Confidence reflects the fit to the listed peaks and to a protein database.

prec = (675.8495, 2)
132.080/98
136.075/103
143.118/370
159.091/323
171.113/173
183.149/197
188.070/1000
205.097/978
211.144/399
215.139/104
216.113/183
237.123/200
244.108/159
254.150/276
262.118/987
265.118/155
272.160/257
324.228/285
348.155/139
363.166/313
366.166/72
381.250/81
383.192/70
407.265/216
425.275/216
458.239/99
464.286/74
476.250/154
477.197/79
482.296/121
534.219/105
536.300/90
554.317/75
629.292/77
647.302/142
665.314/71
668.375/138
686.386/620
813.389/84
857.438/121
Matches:
1. GITYTEPLLTGW (prob. 99%)
Modifications: none; Chemical formula: C64H95N13O19; Calculated monoisotopic mass: 1349.6867 Da; Matched intensity: 76%; Cleavages seen: 7 of 11; Source protein: DEAD-box ATP-dependent RNA helicase 35 (RH35, Q9LU46); Organism: Arabidopsis thaliana; Residues whose order the peaks leave open: G1-I2, Y4-E6, P7-L8
Fragment matches:
- y(1), 205.097
- y(2), 262.118
- y(3), 363.166
- y(4), 476.250
- y(6), 686.386
- b(2), 171.113
- b(3), 272.160
- b(6), 665.314
- y(2)-H2O, 244.108
- y(4)-H2O, 458.239
- y(6)-H2O, 668.375
- b(3)-H2O, 254.150
- b(6)-H2O, 647.302
- b(8)-H2O, 857.438
- a(2), 143.118
- int PL-CO, 183.149
- int PL, 211.144
- int IT, 215.139
- int TY-CO, 237.123
- int TY, 265.118
- int PLL, 324.228
- int TYT-H2O, 348.155
- int TYT, 366.166
- int PLLT, 425.275
- int PLLTG, 482.296
- immonium Y, 136.075
- immonium W, 159.091

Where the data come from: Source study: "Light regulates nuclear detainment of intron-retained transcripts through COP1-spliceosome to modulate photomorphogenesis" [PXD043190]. Sampled organism(s): Arabidopsis thaliana. The study asks how light and the E3 ligase COP1 control intron retention and nuclear detainment of intron-retained transcripts through the spliceosome during Arabidopsis seedling photomorphogenesis. For this proteomics part, tagged dominant cop1-6 suppressor proteins (DCS1–DCS6) were immunoprecipitated from overexpression lines, and co-purified proteins were identified to define the DCS interactomes and their links to the spliceosome. Immunoprecipitation of tagged DCS proteins, on-bead Lys-C/trypsin digestion, StageTip cleanup; Easy-nLC 1200 with a 35 cm C18 column, 75 min gradient; Orbitrap Eclipse DDA with HCD fragmentation and ion-trap MS2. Sample conditions: genotype: DCS2 overexpression (YFP tag); treatment: immunoprecipitation bait DCS2 (YFP tag). Peptides were generated by digestion with trypsin. For these spectra the fragmentation method was HCD.